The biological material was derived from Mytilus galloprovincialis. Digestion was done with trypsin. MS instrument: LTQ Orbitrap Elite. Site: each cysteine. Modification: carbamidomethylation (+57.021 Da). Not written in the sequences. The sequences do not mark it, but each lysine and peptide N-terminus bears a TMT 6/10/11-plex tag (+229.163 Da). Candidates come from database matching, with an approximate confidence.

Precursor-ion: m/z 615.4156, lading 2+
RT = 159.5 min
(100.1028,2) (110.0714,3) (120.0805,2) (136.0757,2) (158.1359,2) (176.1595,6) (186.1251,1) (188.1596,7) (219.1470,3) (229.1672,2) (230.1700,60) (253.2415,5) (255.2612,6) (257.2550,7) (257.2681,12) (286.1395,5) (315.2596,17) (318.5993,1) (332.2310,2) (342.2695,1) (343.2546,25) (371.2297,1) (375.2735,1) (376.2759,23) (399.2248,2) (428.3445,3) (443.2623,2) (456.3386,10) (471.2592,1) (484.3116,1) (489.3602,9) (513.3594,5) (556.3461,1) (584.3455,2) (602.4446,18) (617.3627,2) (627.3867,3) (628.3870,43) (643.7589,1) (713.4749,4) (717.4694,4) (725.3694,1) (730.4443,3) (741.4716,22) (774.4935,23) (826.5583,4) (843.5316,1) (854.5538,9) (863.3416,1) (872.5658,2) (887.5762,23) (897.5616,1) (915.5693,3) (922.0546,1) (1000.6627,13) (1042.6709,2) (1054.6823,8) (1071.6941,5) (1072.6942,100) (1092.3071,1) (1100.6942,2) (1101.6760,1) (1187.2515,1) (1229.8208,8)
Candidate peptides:
* LLGDLLK, good, 95%
PTMs: only the fixed ones
Backbone bonds with an ion: 6 of 6
Precursor neutral mass: 1228.817 Da
Peak annotations:
mz,ion
376.28,y1
489.36,y2
602.44,y3
717.47,y4
774.49,y5
887.58,y6
343.25,b1
456.34,b2
513.36,b3
628.39,b4
741.47,b5
854.55,b6
315.26,a1
428.34,a2
713.47,a5
826.56,a6
1229.82,precursor
286.14,LGD internal
399.22,LGDL internal
230.17,tag ion